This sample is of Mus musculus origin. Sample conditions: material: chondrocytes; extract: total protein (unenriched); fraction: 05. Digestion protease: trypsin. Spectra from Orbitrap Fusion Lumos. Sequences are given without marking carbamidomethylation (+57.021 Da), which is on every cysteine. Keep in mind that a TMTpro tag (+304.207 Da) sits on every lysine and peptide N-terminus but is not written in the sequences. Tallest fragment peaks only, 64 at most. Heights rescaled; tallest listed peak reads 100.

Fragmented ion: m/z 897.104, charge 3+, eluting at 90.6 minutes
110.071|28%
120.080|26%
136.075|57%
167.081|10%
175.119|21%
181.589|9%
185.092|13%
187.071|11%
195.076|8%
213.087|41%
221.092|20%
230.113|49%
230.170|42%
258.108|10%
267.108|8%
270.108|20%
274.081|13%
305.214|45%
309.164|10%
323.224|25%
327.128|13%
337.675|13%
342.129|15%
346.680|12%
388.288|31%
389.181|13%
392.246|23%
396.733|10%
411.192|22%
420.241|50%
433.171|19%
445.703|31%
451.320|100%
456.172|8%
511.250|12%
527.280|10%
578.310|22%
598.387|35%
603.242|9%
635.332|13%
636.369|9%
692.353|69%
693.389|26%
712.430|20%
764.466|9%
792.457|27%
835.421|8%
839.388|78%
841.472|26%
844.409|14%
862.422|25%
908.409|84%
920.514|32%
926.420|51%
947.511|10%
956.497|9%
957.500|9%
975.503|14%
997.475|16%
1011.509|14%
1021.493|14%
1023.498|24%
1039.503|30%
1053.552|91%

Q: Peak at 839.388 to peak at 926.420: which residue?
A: The separation is 87.032, consistent with serine (S) at residue mass 87.032.

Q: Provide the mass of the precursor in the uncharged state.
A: The m/z less the proton mass (1.00728), all multiplied by 3, is 2688.290 Da.

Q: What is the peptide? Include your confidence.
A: DGTGGM(+15.99)SIYGETFPDENFK (confidence 0.99)

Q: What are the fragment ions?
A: imm(F) 120.08, imm(Y) 136.08, internal PD-CO 185.09, internal GE 187.07, internal PD 213.09, internal YG 221.09, whole tag 305.21, internal PDE 342.13, a1 392.25, b1 420.24, y1 451.32, internal PDEN 456.17, y6++ 527.28, b3 578.31, y2 598.39, internal PDENF 603.24, b4 635.33, b5 692.35, y3 712.43, b6 839.39, y4 841.47, b7-CH4SO 862.42, b7-H2O 908.41, b7 926.42, y5 956.50, y5 isotope 957.50, b8-CH4SO 975.50, a8 1011.51, b8-H2O 1021.49, b8 1039.50, y6 1053.55

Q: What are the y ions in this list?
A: y1, y2, y3, y4, y5 and y6.

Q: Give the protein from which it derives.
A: Peptidyl-prolyl cis-trans isomerase C (Ppic, P30412), residues 105 to 123.

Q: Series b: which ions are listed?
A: b1, b3, b4, b5, b6, b7 and b8.

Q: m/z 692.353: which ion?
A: Peak at m/z 692.353, assigned b5: the first 5 residues (DGTGG), charge 1+.